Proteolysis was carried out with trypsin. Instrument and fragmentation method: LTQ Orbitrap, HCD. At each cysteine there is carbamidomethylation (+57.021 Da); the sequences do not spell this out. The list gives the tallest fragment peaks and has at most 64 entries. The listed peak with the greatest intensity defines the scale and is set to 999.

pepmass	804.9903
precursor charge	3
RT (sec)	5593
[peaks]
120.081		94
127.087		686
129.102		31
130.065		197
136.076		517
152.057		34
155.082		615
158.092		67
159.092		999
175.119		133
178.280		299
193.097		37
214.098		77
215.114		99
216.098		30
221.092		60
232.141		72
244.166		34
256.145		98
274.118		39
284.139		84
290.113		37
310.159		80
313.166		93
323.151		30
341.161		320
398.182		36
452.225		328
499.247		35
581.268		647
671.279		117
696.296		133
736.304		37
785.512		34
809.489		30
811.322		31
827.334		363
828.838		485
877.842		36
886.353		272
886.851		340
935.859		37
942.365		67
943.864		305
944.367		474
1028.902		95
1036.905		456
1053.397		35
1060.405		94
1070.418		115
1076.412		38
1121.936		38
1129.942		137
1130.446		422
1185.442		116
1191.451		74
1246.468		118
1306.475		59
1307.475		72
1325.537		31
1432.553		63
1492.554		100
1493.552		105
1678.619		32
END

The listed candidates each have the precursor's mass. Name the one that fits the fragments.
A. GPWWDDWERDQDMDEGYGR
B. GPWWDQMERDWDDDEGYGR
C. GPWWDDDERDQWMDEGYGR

Selected: A, GPWWDDWERDQDMDEGYGR.

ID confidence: near certain
Explained peaks: imm W (159.092) | a2 (127.087) | y5 (581.268) | b2 (155.082) | imm Y (136.076) | y13^2 (828.838) | y15^2 isotope (944.367) | y16^2 (1036.905) | y7 (827.334) | y14^2 isotope (886.851) | y4 (452.225) | b3 (341.161) | y15^2 (943.864) | y14^2 (886.353) | y17^2 (1129.942) | y1 (175.119) | y6 (696.296) | y11^2 (671.279) | y10 (1185.442) | y9 (1070.418) | y2-17 (215.114) | int PW-28 (256.145) | a3 (313.166) | int PW (284.139) | y2 (232.141) | y8 (942.365) | y1-17 (158.092) | int GY (221.092) | b11^2 (736.304) | int GY-28 (193.097) | y14-17^2 (877.842) | y9-17 (1053.397) | b10-18 (1325.537) | b3-18 (323.151)